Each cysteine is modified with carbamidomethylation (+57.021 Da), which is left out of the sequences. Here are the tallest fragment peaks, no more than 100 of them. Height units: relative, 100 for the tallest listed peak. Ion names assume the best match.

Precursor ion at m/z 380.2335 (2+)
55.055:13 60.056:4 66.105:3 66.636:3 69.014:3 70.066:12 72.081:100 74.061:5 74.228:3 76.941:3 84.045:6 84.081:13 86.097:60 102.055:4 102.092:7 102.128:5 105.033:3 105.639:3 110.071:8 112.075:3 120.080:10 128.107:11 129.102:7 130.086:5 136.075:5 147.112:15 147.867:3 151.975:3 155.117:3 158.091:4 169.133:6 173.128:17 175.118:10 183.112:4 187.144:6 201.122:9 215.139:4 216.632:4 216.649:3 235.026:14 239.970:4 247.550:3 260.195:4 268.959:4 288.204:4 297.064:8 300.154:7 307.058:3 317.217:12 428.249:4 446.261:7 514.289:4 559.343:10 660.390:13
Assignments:
y1 +K 147.112
y2 +L 260.195
y3 +G 317.217
y4 +E 446.261
y5 +L 559.343
y6 +T 660.390
b2 +VT 201.122
y1-H2O 129.102
y1-NH3 130.086
y4-H2O 428.249
b2-H2O 183.112
a2 173.128
int(TL-CO) 187.144
int(TL) 215.139
int(LEG) 300.154
imm V 72.081
imm T 74.061
imm E-H2O 84.045
imm K-NH3 84.081
imm L/I 86.097
imm E 102.055
Sequence: VTLEGLK
P(correct): 99%
Molecular formula: C34H62N8O11
Theoretical neutral mass: 758.4538 Da
Precursor mass error: -1.8 ppm
Bonds covered: 6 of 6
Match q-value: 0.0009
From protein: Sperm antigen with calponin homology and coiled-coil domains 1 (Specc1, A0A0G2K5D7)
Organism: Rattus norvegicus
Residues the ladder does not order: none

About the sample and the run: Taxon: Rattus norvegicus. Conditions of this sample: material: bone marrow mesenchymal stem cells (lysate); pull-down: anti-IPO7 antibody; extract: immunoprecipitate. Enzymatic digestion was performed using trypsin. Instrument used: Q Exactive. Multiply charged fragments may be listed at their singly charged m/z, since the data were charge-deconvoluted.